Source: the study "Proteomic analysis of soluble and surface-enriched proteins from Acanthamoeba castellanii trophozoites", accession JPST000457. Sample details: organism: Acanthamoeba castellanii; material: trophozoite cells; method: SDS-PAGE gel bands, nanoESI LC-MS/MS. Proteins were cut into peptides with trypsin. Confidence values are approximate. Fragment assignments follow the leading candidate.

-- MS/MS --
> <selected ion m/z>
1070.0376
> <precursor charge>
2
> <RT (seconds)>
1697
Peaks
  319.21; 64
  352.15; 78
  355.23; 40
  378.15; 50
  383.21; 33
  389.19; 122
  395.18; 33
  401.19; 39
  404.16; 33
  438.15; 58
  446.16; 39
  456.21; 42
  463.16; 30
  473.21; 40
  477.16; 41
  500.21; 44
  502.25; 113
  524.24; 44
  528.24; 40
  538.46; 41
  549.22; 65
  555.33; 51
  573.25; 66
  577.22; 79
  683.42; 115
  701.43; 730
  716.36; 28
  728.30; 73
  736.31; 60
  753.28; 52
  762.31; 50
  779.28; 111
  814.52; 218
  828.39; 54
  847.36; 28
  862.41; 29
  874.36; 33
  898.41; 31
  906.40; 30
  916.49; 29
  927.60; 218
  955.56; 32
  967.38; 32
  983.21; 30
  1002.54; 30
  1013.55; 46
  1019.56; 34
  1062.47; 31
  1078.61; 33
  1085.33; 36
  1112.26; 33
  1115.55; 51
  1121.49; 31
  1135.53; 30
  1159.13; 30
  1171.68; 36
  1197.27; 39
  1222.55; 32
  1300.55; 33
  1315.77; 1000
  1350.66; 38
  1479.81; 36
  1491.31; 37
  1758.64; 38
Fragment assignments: 319.21 y_3+; 352.15 b_3+; 389.19 PQY internal; 456.21 TEPQ internal; 555.33 PTAIAT internal; 577.22 b_6-NH3+; 683.42 y_7-H2O+; 701.43 y_7+; 814.52 y_8+; 927.60 y_9+; 1315.77 y_12+
Ranked matches:
1) MGYAGNTEPQYIIPTAIATK: 0.90
Modifications: none | Molecular formula: C96H151N23O30S | Precursor error: -5.2 ppm | Matched intensity: 55% | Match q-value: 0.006 | Neutral mass: 2138.061 Da